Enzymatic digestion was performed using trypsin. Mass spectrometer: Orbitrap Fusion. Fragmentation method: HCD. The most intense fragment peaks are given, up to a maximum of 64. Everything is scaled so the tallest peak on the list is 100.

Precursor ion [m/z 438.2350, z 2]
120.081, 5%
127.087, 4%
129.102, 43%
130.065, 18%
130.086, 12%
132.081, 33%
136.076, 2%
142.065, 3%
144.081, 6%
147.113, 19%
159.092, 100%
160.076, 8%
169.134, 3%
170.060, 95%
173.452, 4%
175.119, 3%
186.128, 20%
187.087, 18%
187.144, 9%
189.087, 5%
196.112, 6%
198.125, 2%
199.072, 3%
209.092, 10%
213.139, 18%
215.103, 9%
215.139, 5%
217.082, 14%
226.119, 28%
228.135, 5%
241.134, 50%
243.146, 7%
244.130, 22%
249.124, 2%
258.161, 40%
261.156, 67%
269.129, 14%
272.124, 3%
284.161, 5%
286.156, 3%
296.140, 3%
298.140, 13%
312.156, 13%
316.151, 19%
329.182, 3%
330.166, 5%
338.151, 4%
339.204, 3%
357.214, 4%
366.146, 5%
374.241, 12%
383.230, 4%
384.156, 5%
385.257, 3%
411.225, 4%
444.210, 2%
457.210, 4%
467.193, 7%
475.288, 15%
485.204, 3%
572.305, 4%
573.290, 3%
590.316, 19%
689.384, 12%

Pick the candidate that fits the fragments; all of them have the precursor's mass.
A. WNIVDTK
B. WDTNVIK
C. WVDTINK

The answer is C.

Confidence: 99%
Ion assignments: y1-18 (129.10); y1-17 (130.09); y1 (147.11); immonium W (159.09); y2-18 (243.15); y2-17 (244.13); a2 (258.16); y2 (261.16); b2 (286.16); int. VDT-18 (298.14); int. DTI-18 (312.16); int. VDT (316.15); int. TIN (329.18); int. DTI (330.17); y3-17 (357.21); y3 (374.24); int. DTIN (444.21); y4 (475.29); y5-18 (572.31); y5-17 (573.29); y5 (590.32); y6 (689.38)